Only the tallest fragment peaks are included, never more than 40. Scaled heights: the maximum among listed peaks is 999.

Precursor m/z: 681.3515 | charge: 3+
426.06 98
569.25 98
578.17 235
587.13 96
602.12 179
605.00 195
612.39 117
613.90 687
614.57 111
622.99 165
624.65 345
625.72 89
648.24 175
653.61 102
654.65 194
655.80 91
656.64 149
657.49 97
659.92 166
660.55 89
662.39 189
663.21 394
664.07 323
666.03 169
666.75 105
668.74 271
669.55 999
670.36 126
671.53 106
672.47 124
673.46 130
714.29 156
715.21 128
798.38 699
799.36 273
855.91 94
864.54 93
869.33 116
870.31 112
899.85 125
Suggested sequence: AAATETPIETSTAPSLEGAPK
Reliability: uncertain
Measured neutral mass: 2041.033 Da
Fragment annotation:
426.06 98 unknown
569.25 98 unknown
578.17 235 unknown
587.13 96 unknown
602.12 179 unknown
605.00 195 unknown
612.39 117 unknown
613.90 687 b(13)-H2O^2
614.57 111 unknown
622.99 165 b(13)^2
624.65 345 unknown
625.72 89 unknown
648.24 175 unknown
653.61 102 unknown
654.65 194 unknown
655.80 91 unknown
656.64 149 unknown
657.49 97 unknown
659.92 166 unknown
660.55 89 unknown
662.39 189 unknown
663.21 394 unknown
664.07 323 unknown
666.03 169 unknown
666.75 105 unknown
668.74 271 unknown
669.55 999 unknown
670.36 126 unknown
671.53 106 unknown
672.47 124 unknown
673.46 130 unknown
714.29 156 unknown
715.21 128 unknown
798.38 699 y(8)
799.36 273 y(8)+i
855.91 94 unknown
864.54 93 y(17)^2 or b(18)^2
869.33 116 y(9)
870.31 112 unknown
899.85 125 b(19)^2

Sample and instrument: The proteins had been digested by trypsin. Acquired with CID fragmentation. Fragment masses are of low resolution, good to about 0.5 m/z.